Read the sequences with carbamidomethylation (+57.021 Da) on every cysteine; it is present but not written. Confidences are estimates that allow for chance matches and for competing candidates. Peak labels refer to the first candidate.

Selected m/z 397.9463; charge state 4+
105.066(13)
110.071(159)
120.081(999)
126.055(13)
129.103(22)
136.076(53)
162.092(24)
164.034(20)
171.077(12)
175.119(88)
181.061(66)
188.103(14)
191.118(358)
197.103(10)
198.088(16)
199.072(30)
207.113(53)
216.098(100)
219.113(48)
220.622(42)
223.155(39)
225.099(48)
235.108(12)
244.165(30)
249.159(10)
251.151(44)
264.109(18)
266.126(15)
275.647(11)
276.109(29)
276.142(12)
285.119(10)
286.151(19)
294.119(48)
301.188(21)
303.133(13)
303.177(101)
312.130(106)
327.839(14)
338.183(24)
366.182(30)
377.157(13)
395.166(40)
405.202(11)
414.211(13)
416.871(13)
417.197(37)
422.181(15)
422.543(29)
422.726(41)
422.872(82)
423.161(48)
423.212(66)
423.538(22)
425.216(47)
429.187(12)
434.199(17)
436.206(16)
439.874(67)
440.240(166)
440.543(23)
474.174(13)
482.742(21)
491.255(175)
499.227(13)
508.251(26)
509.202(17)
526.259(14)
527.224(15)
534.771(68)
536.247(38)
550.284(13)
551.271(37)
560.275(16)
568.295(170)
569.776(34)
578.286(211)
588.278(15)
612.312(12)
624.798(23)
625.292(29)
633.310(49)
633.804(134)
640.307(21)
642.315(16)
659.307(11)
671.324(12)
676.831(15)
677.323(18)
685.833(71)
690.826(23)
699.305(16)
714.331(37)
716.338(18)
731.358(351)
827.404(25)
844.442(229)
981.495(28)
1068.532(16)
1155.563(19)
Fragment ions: y1 175.119, y2 303.177, y3 440.240, y3^2 220.622, y4 568.295, y5 731.358, y5^2 366.182, y6 844.442, y6^2 422.726, y7 981.495, y7^2 491.255, y7^3 327.839, y8 1068.532, y8^2 534.771, y9 1155.563, y9^2 578.286, y10^2 642.315, y11^2 685.833, b2 219.113, b4 434.199, y2-NH3 286.151, y3-NH3 423.212, y4-H2O 550.284, y4-NH3 551.271, y5-NH3 714.331, y6-NH3^2 414.211, y7-NH3^2 482.742, y8-NH3^2 526.259, y9-NH3^2 569.776, y10-H2O^2 633.310, y10-NH3^2 633.804, y11-H2O^2 676.831, y11-NH3^2 677.323, a2 191.118, internal SQ-CO 188.103, internal SH-CO 197.103, internal SQ-H2O 198.088, internal FS-CO 207.113, internal SQ 216.098, internal HL-CO 223.155, internal SH 225.099, internal FS 235.108, internal HL 251.151, internal QH 266.126, internal SSH-H2O 294.119, internal SSH 312.130, internal SHL 338.183, internal SSHL 425.216, internal YQH 429.187, imm. H 110.071, imm. F 120.081, imm. Y 136.076
Candidate: AFSQSSHLYQHQR
Reliability: high
Modified residues: none
Calculated monoisotopic mass: 1587.7542 Da
Precursor mass error: +1.2 ppm
Intensity explained: 80%
Bonds covered: 11 of 12
Measured neutral mass: 1587.756 Da
Order not shown by the fragments: A1-F2

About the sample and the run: Sample conditions: run type: standard. Fragmentation = HCD. These are synthetic peptides, not a digest.